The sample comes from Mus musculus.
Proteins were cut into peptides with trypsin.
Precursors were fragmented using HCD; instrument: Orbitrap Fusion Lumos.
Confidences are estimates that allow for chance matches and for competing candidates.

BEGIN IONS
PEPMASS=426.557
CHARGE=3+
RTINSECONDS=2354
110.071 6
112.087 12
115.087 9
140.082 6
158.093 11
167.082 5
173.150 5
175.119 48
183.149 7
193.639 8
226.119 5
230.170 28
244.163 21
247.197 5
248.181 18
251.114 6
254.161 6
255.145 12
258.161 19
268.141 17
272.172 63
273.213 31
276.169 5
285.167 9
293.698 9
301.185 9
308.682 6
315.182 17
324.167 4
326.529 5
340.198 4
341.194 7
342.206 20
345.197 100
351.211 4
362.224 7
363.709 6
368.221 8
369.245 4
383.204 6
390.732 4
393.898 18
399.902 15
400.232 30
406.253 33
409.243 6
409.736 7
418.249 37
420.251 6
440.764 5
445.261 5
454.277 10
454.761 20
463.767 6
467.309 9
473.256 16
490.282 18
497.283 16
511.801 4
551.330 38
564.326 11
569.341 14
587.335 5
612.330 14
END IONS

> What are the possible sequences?
[TMT6plex]-DQRPLS[Phospho]PR, very strong

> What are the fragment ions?
175.119 y1, 272.172 y2, 345.197 b1, 473.256 b2, 315.182 b3^2, 363.709 b4^2, 420.251 b5^2, 158.093 y1-NH3, 254.161 y2-H2O, 255.145 y2-NH3, 341.194 y3-H3PO4, 454.277 y4-H3PO4, 551.330 y5-H3PO4, 276.169 y5-H3PO4^2, 418.249 y7-H3PO4^2, 612.330 b3-NH3, 454.761 b6-H3PO4^2, 445.261 a2, 393.898 precursor-H3PO4^3, 285.167 int(QR), 112.087 imm(R-NH3), 230.170 cleaved tag

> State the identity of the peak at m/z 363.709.
Peak m/z 363.709 -> b4^2: the first 4 residues (DQRP), charge 2+.

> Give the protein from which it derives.
Serine protease FAM111A (Fam111a, Q9D2L9), residues 54 to 61.

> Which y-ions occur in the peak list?
y1 and y2.